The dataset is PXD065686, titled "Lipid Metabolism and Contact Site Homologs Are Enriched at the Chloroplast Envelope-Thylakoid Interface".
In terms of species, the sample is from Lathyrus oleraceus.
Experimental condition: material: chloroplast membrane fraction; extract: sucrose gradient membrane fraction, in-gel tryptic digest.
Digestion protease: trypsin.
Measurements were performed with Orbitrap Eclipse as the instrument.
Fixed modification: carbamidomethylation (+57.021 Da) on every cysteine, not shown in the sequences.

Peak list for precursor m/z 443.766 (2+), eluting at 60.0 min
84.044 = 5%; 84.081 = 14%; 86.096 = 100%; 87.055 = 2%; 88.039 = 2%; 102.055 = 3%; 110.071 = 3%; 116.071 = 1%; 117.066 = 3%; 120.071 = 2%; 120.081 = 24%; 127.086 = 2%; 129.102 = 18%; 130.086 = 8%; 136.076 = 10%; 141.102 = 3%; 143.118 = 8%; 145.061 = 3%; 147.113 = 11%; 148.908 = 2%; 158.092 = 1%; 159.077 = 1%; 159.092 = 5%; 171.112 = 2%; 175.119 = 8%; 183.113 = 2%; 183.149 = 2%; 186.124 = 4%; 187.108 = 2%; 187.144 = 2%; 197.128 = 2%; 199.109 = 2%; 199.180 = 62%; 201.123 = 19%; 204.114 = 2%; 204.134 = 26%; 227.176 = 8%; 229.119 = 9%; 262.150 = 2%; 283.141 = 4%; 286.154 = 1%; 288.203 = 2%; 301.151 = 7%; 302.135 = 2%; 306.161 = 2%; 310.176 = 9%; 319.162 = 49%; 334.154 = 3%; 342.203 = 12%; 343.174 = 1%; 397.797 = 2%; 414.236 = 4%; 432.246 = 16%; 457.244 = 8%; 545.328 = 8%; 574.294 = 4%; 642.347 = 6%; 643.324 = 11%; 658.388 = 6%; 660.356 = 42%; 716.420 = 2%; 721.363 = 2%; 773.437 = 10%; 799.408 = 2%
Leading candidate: LIDLIN(deam)GK (very low); or LIDIIN(deam)GK (very low); or ILDIIN(deam)GK (very low)
I/L variants: identical fragment masses.
Precursor neutral mass: 885.517 Da
Ions assigned under the best match: 147.113 y1, 204.134 y2, 319.162 y3, 432.246 y4, 545.328 y5, 660.356 y6, 773.437 y7, 227.176 b2, 342.203 b3, 129.102 y1-H2O, 130.086 y1-NH3, 186.124 y2-H2O, 187.108 y2-NH3, 301.151 y3-H2O, 302.135 y3-NH3, 414.236 y4-H2O, 642.347 y6-H2O, 643.324 y6-NH3, 199.180 a2, 201.123 int ID-CO, 229.119 int ID, 84.081 imm(K-NH3), 86.096 imm(L/I), 88.039 imm(D)